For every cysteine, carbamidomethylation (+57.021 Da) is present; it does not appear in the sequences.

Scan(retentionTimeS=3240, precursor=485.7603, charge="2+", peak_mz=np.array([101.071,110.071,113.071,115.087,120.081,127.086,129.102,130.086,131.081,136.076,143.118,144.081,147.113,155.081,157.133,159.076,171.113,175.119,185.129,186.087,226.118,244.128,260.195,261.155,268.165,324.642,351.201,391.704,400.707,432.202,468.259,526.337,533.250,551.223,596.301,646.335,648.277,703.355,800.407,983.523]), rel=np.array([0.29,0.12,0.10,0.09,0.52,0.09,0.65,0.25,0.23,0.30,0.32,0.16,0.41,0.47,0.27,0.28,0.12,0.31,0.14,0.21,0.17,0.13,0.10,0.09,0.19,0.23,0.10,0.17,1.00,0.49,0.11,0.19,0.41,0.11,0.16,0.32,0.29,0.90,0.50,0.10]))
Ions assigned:
* 127.086 = int. PG-CO
* 143.118 = a2
* 155.081 = int. PG
* 171.113 = b2
* 175.119 = y1
* 268.165 = b3
* 391.704 = y7-H2O++
* 400.707 = y7++
* 432.202 = y3
* 533.250 = y4
* 646.335 = y5
* 703.355 = y6
* 800.407 = y7
Peptide call: AVPGLTPCR, probability 0.99
PTMs: only the fixed ones
Formula: C41H71N13O12S
Precursor mass error: -0.6 ppm
Neutral mass: 969.506 Da
Cleavage: one end was not made by the enzyme

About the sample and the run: Sample organism: Mus musculus. The sample: genotype: wild type; material: heart; extract: integral membrane fraction (carbonate-extracted); time: adult. Digested with trypsin.